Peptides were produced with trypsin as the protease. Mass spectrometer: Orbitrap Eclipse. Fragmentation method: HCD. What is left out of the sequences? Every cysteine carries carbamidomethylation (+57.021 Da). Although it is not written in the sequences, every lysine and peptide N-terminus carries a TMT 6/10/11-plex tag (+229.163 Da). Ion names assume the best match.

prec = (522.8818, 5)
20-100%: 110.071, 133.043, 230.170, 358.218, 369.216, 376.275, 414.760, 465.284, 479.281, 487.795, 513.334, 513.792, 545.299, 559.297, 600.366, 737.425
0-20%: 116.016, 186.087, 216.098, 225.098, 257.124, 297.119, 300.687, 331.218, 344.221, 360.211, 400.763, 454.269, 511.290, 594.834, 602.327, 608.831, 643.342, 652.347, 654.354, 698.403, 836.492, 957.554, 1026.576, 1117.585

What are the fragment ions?
110.07 [imm H], 133.04 [imm C(cam)], 186.09 [internal-AN], 216.10 [internal-SQ], 225.10 [internal-HS], 230.17 [whole tag], 257.12 [internal-ANA], 300.69 [y3^2+], 358.22 [b4^2+], 360.21 [y4-H2O^2+], 369.22 [y4^2+], 376.28 [y1], 414.76 [b5^2+], 454.27 [y6^2+], 479.28 [b6^2+], 511.29 [y7^2+], 513.33 [y2], 559.30 [b7^2+], 600.37 [y3], 602.33 [y9-NH3^2+], 608.83 [b8^2+], 643.34 [b9-H2O^2+], 652.35 [b9^2+], 654.35 [y10^2+], 698.40 [b4-NH3], 737.43 [y4], 836.49 [y5], 957.55 [b6], 1117.59 [b7]

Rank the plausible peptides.
RVTELECVSSQANAVHSHK, 99%

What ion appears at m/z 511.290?
That peak, m/z 511.290, is y7^2+: the last 7 residues (NAVHSHK), charge 2+.

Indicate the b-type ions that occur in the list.
b4, b5, b6, b7, b8 and b9.

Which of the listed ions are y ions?
y1, y2, y3, y4, y5, y6, y7 and y10.

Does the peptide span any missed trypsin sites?
Cleavage was missed after R1, for a total of 1.